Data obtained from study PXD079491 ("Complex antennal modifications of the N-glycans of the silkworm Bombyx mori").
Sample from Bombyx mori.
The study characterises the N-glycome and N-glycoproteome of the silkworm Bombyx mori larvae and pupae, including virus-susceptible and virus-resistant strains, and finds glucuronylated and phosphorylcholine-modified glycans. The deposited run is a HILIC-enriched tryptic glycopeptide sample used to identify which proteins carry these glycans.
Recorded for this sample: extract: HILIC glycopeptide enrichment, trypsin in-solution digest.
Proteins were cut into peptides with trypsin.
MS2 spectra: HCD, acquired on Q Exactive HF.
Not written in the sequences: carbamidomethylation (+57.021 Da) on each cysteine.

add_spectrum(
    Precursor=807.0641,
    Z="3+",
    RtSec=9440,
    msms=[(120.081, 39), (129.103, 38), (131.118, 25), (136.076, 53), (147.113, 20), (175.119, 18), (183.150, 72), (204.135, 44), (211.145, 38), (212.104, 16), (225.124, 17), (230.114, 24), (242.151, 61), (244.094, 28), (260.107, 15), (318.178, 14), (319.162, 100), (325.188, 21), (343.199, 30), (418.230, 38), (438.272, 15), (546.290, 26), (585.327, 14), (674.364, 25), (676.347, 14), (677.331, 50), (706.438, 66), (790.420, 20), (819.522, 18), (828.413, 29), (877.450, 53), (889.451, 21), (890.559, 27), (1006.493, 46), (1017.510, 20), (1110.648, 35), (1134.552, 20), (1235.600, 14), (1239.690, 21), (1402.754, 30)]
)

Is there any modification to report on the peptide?
Yes. Modification entry: deamidation on N19.

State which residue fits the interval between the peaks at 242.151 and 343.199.
Gap 101.048: threonine (T), residue mass 101.048.

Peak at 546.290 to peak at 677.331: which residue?
A residue mass of 131.040, that of methionine (M), matches the observed gap of 131.041.

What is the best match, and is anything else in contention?
IQTIENELDQTQESLMQVN[+0.9840]GK
P(correct): 0.99

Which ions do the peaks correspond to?
| m/z | ion |
|---|---|
| 319.162 | y3 |
| 242.151 | b2 |
| 877.450 | y8 |
| 677.331 | y6 |
| 1006.493 | y9 |
| 204.135 | y2 |
| 129.103 | y1-H2O |
| 418.230 | y4 |
| 343.199 | b3 |
| 828.413 | b7 |
| 244.094 | int EN |
| 546.290 | y5 |
| 230.114 | int QT |
| 325.188 | b3-H2O |
| 790.420 | y7 |
| 1134.552 | y10 |
| 147.113 | y1 |
| 225.124 | b2-NH3 |
| 212.104 | int QT-H2O |
| 438.272 | b4-H2O |
| 260.107 | int MQ |
| 1235.600 | y11 |
| 585.327 | b5 |